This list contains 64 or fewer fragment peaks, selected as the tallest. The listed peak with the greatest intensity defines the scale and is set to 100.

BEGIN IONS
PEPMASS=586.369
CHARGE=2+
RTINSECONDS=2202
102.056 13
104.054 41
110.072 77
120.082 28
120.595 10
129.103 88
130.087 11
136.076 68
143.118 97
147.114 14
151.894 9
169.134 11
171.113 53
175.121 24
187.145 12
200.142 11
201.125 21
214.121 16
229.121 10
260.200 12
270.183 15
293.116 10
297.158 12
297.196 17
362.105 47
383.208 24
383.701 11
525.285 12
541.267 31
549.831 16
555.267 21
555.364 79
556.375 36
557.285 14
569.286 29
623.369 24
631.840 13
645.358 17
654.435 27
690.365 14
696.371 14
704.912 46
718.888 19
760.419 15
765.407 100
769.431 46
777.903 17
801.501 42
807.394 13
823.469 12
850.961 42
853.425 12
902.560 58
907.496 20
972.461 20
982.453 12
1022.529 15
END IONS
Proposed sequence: GLVTFVPGLLR
Probability correct: 0.99
Modified residues: none
Elemental formula: C56H94N14O13
Cleavages seen: 6 of 10
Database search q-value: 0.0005
Protein's organism: Acididesulfobacillus acetoxydans
Neutral mass: 1170.723 Da
Assignments: 120.082 is immonium F, 143.118 is a2, 171.113 is b2, 175.121 is y1, 270.183 is b3, 555.364 is y5, 654.435 is y6, 801.501 is y7, 902.560 is y8

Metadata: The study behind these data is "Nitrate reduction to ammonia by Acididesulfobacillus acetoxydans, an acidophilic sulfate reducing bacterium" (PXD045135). The sample was taken from Acididesulfobacillus acetoxydans. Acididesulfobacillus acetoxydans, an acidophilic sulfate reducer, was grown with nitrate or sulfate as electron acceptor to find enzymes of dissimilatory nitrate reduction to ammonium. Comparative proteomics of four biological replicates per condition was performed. Experimental condition: strain: DSM 29876; material: cells; medium: anoxic basal medium with glycerol and yeast extract; time: mid-exponential phase; treatment: nitrate as electron acceptor (20 mM nitrate). The proteins were cleaved with trypsin. These are HCD spectra acquired on Orbitrap Exploris 480.